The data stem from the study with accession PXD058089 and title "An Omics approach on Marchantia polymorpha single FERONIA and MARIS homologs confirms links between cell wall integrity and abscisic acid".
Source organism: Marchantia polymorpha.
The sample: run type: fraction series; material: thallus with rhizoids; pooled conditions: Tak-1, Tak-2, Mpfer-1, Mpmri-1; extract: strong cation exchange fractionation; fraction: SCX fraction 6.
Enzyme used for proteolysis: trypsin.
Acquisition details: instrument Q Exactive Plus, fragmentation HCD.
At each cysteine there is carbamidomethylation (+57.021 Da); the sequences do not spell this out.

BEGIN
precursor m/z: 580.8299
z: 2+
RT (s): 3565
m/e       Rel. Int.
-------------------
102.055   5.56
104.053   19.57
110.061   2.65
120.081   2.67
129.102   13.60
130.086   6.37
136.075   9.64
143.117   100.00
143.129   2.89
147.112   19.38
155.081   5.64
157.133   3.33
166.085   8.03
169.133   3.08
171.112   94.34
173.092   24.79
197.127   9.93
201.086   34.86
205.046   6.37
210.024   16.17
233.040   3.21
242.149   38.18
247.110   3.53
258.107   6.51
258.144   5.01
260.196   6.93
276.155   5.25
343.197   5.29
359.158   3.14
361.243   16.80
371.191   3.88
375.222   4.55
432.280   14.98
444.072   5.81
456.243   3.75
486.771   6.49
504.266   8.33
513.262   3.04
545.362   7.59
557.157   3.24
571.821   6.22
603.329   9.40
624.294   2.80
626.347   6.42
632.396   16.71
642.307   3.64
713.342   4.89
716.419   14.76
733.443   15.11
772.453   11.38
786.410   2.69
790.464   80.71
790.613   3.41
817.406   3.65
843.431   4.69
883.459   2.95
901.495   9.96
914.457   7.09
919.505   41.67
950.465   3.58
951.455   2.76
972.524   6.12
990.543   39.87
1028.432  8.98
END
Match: GLAEGTSLATIK (secure, 99%)
Modifications: none
Mass error: +0.3 ppm
Share of listed intensity explained: 77%
Bonds covered: 10 of 11
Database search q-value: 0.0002
Species: Marchantia polymorpha
Neutral mass: 1159.645 Da
Ion assignments: 102.055 [E immonium], 129.102 [y1-H2O], 130.086 [y1-NH3], 143.117 [a2], 147.112 [y1], 155.081 [int AT-H2O], 171.112 [b2], 173.092 [int AT], 201.086 [int AE], 242.149 [b3], 258.107 [int AEG], 260.196 [y2], 343.197 [a4], 359.158 [int AEGT], 361.243 [y3], 371.191 [b4], 432.280 [y4], 486.771 [y10-H2O^2], 545.362 [y5], 571.821 [p-H2O^2], 632.396 [y6], 716.419 [y7-NH3], 733.443 [y7], 772.453 [y8-H2O], 790.464 [y8], 901.495 [y9-H2O], 919.505 [y9], 972.524 [y10-H2O], 990.543 [y10]